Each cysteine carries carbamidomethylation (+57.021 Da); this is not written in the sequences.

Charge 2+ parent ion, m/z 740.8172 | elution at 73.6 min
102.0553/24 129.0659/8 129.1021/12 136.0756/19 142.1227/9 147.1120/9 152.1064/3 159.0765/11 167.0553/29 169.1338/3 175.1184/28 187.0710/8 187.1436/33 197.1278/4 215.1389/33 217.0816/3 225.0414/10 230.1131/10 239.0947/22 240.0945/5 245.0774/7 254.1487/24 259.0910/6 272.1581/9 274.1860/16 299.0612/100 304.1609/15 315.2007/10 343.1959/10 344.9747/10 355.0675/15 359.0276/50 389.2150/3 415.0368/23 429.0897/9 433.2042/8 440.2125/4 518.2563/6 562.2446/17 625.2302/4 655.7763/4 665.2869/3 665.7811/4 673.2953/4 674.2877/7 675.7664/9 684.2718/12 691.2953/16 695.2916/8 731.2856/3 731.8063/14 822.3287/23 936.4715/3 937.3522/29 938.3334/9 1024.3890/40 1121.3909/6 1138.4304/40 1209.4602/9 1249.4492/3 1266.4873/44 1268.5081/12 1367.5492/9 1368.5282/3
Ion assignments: 175.12 [y1 +R], 304.16 [y2 +E], 433.20 [y3 +E], 562.24 [y4 +E], 691.30 [y5 +E], 822.33 [y6 +M], 937.35 [y7 +D], 1024.39 [y8 +S], 1138.43 [y9 +N], 1209.46 [y10 +A], 1266.49 [y11 +G], 1367.55 [y12 +T], 684.27 [y12 2+], 215.14 [b2 +LT], 272.16 [b3 +G], 343.20 [b4 +A], 1121.39 [y9-NH3], 1249.45 [y11-NH3], 625.23 [y11-NH3 2+], 675.77 [y12-NH3 2+], 197.13 [b2-H2O], 254.15 [b3-H2O], 440.21 [b5-NH3], 187.14 [a2], 315.20 [a4], 731.81 [p-H2O 2+], 129.07 [internal GA], 159.08 [internal TG], 230.11 [internal TGA], 259.09 [internal EE], 102.06 [Imm-E]
Best match: LTGANSDMEEEER, probability 99%
Elemental formula: C57H93N17O27S | Calculated monoisotopic mass: 1479.6148 Da | Explained intensity: 54% | Cleavages seen: 12 of 12 | Source protein: Retinoblastoma-like protein 2 (RBL2, Q08999) | Location: 990-1002 | Species: Homo sapiens

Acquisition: The sample was sourced from Homo sapiens. Sample conditions: material: breast tumour tissue (FFPE) spiked with super-SILAC mix. Digestion enzyme: trypsin. Frag. method: HCD.